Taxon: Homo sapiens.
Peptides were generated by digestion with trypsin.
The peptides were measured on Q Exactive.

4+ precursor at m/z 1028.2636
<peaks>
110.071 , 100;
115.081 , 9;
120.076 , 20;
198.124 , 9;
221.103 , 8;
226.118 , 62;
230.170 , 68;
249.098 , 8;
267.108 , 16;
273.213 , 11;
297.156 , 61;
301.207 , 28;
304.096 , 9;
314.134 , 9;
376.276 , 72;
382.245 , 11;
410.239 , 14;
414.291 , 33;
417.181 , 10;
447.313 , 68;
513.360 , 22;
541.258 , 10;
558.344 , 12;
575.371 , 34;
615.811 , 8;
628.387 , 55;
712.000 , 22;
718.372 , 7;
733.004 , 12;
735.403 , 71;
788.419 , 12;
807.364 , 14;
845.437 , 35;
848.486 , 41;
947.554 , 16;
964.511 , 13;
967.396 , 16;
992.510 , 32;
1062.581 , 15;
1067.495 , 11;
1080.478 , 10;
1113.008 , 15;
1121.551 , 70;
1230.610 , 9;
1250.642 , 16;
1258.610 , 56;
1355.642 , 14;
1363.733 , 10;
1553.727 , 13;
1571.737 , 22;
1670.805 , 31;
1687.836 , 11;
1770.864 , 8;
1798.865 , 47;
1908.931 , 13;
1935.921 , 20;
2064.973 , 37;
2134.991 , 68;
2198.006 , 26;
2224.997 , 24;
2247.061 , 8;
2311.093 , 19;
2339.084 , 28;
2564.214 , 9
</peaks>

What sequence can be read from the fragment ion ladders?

Converting the precursor at m/z 1028.2636 (4+) to neutral mass gives 4109.025 Da.

y ladder (C-terminus first), start = water + proton (19.018):
y1 376.276: +357.258 = K(+229.16)
y2 447.313: +71.037 = A
y3 575.371: +128.058 = Q
y4 735.403: +160.032 = C(+57.02)
y5 848.486: +113.083 = L/I
y6 947.554: +99.068 = V
y7 1062.581: +115.027 = D
y9 1250.642: +188.061 = a gap (could be G + M, or S + T, in either order)
y10 1363.733: +113.091 = L/I
Taking the last y ion from MH+ leaves 2746.30 = a stretch of undetermined residues

b series, read from the N-terminus, beginning at a proton (1.007):
b1 301.207: +300.200 = A with the terminal +229.16
b2 414.291: +113.084 = L/I
b3 513.360: +99.069 = V
b4 628.387: +115.027 = D
b5 788.419: +160.032 = C(+57.02)
b6 845.437: +57.018 = G
b7 992.510: +147.073 = F
b8 1121.551: +129.041 = E
b9 1258.610: +137.059 = H
b(n) 1571.737: +313.127 = a stretch of undetermined residues
b(n) 1670.805: +99.068 = V
b(n) 1798.865: +128.060 = Q
b(n) 1935.921: +137.056 = H
b(n) 2064.973: +129.052 = E
b(n) 2224.997: +160.024 = C(+57.02)

The complement of y 1363.733 lies 522.31 from b 2224.997: a stretch of undetermined residues

So far the sequence reads [+229.1629]-ALVDC[+57.0215]GFEH[313.127 Da]VQHEC[+57.0215][522.31 Da]L[188.061 Da]DVLC[+57.0215]QAK[+229.1629], with masses in place of the unread parts. L = Leu or Ile.

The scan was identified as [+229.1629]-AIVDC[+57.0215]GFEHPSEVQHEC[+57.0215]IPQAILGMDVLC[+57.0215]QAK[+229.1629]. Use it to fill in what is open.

313.127: PSE, 313.127 by calculation
522.31: IPQAI, 522.317 by calculation
188.061: GM, 188.062 by calculation
Total: 4109.025 Da calculated, 4109.025 Da from the precursor.

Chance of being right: 0.99
Ions assigned: 110.071 is imm H, 198.124 is internal PQ-CO, 226.118 is internal PQ, 230.170 is intact tag, 249.098 is internal EH-H2O, 267.108 is internal EH, 273.213 is a1, 297.156 is internal PQA, 301.207 is b1, 304.096 is internal GMD, 314.134 is internal PSE, 376.276 is y1, 410.239 is internal IPQA, 414.291 is b2, 417.181 is internal LGMD, 447.313 is y2, 513.360 is b3, 541.258 is internal PSEVQ, 558.344 is y3-NH3, 575.371 is y3, 628.387 is b4, 718.372 is y4-NH3, 735.403 is y4, 788.419 is b5, 845.437 is b6, 848.486 is y5, 947.554 is y6, 964.511 is a7, 992.510 is b7, 1062.581 is y7, 1113.008 is b17(2+), 1121.551 is b8, 1230.610 is a9, 1250.642 is y9, 1258.610 is b9, 1363.733 is y10, 1553.727 is b12-H2O, 1571.737 is b12, 1670.805 is b13, 1770.864 is a14, 1798.865 is b14, 1935.921 is b15, 2064.973 is b16, 2224.997 is b17